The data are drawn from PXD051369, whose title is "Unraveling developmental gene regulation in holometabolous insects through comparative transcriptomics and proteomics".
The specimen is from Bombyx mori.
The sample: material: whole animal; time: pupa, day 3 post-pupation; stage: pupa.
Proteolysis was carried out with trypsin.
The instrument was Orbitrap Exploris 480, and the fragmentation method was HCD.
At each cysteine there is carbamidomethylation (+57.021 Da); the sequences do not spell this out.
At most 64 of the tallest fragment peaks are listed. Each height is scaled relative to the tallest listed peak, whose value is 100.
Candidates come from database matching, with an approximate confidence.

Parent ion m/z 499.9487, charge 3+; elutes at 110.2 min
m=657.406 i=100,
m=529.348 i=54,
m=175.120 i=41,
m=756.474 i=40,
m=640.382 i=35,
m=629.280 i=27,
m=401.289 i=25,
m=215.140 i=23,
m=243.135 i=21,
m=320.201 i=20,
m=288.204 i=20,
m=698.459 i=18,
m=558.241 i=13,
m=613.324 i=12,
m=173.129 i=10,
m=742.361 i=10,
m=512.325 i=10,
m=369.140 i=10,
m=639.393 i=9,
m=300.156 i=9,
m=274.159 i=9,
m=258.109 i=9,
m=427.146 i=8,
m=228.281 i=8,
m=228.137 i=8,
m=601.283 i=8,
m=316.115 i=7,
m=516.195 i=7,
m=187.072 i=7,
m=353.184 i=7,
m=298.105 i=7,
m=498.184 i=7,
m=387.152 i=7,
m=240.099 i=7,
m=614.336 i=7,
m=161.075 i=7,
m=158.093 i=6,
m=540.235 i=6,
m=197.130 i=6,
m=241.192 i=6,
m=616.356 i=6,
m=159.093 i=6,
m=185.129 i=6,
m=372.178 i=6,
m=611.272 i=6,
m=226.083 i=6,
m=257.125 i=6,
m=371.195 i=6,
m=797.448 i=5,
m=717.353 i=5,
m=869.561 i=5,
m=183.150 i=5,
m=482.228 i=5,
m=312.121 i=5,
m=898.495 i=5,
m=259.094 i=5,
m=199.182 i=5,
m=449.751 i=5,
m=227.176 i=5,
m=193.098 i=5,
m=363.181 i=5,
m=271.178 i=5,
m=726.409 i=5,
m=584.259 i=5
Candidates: {"LEEADALVQQLLR": 0.99}
Modified residues: none; Molecular formula: C65H112N18O22; Theoretical neutral mass: 1496.8199 Da; Precursor error: +2.9 ppm; Share of listed intensity explained: 70%; Backbone bonds with an ion: 10 of 12; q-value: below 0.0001; Species: Bombyx mori; Measured neutral mass: 1496.824 Da; Order taken from the database: L1-E2, A4-D5
Annotated peaks:
158.09 → y1-17
175.12 → y1
185.13 → internal AL
187.07 → internal AD
199.18 → internal LL-28
215.14 → a2
227.18 → internal LL
228.14 → internal VQ
243.14 → b2
257.13 → internal QQ
258.11 → internal ADA
259.09 → internal EE
271.18 → y2-17
288.20 → y2
298.11 → internal EAD-18
300.16 → internal DAL
316.12 → internal EAD
371.20 → internal ADAL
372.18 → b3
387.15 → internal EADA
401.29 → y3
512.33 → y4-17
529.35 → y4
540.24 → b5-18
558.24 → b5
601.28 → a6
611.27 → b6-18
629.28 → b6
640.38 → y5-17
657.41 → y5
742.36 → b7
756.47 → y6
869.56 → y7